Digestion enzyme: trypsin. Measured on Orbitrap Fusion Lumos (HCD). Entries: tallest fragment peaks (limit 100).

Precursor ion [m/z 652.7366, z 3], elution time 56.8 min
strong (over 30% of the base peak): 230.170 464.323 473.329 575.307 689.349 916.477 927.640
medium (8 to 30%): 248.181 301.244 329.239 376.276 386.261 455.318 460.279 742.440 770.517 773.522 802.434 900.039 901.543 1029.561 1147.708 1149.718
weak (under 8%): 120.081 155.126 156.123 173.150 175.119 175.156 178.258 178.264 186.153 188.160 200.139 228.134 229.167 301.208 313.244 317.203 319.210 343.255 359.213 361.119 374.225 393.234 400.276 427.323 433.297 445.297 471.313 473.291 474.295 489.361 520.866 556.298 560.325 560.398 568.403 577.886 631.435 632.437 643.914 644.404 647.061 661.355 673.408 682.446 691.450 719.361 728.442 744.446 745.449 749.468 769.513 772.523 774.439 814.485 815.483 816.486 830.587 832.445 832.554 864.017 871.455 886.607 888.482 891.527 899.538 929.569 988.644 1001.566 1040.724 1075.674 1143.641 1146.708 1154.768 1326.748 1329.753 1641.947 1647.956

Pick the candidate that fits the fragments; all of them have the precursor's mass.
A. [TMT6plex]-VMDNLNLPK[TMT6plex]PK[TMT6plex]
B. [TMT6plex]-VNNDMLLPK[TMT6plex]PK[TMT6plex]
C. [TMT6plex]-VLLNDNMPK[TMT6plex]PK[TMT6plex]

A fits best.

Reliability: almost certain, 99%
Annotated peaks: 200.139 -> internal-NL-CO, 228.134 -> internal-NL, 230.170 -> whole tag, 301.244 -> a1, 329.239 -> b1, 361.119 -> internal-MDN, 376.276 -> y1, 455.318 -> y2-H2O, 460.279 -> b2, 464.323 -> y4++, 473.329 -> y2, 520.866 -> y5++, 568.403 -> internal-LPK[TMT6plex], 575.307 -> b3, 577.886 -> y6++, 647.061 -> precursor-NH3+++, 661.355 -> a4, 682.446 -> internal-NLPK[TMT6plex], 689.349 -> b4, 691.450 -> y8++, 742.440 -> b9++, 774.439 -> a5, 802.434 -> b5, 814.485 -> y10++, 830.587 -> y3, 888.482 -> a6, 916.477 -> b6, 927.640 -> y4, 1001.566 -> a7, 1029.561 -> b7, 1040.724 -> y5, 1154.768 -> y6
Probable second peptide in the scan: [TMT6plex]-SGVSLAALK[TMT6plex], 2+, precursor 652.42. Ions: 374.225 -> b2, 473.291 -> b3, 489.361 -> y2, 560.325 -> b4, 560.398 -> y3, 631.435 -> y4, 673.408 -> b5, 744.446 -> b6, 815.483 -> b7